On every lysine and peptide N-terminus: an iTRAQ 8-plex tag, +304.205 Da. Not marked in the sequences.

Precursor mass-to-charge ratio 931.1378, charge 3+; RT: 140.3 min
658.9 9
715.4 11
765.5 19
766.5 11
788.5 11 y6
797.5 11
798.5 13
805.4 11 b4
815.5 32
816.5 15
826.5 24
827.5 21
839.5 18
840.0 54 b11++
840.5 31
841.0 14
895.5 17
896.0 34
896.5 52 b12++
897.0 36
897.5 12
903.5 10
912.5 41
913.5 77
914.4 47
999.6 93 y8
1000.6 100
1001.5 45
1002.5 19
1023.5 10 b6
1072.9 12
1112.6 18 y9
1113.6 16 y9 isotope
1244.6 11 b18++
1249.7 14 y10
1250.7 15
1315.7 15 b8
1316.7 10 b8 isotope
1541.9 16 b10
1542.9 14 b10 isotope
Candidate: EQQN(deam)AFYEILHLPNLNEEQR picked at isotope +1
Conf.: 35%
Other possibilities: EQQN(deam)AFYEILHLPN(deam)LNEEQR, 20%; EQQ(deam)NAFYEILHLPN(deam)LNEEQR, 10%; EQ(deam)QNAFYEILHLPN(deam)LNEEQR, 10%

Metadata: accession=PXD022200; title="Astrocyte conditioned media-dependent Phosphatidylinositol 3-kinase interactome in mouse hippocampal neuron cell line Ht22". Sampled organism(s): Mus musculus. Recorded for this sample: strain: Ht22; material: cells; extract: PI3K p85 immunoprecipitate; mixed channels: astrocyte conditioned media x3, cell-free media x3, blocking-peptide negative control. Enzymatic digestion was performed using trypsin. Run on Orbitrap Fusion, fragmented with CID. Fragment tolerance: 0.5 m/z.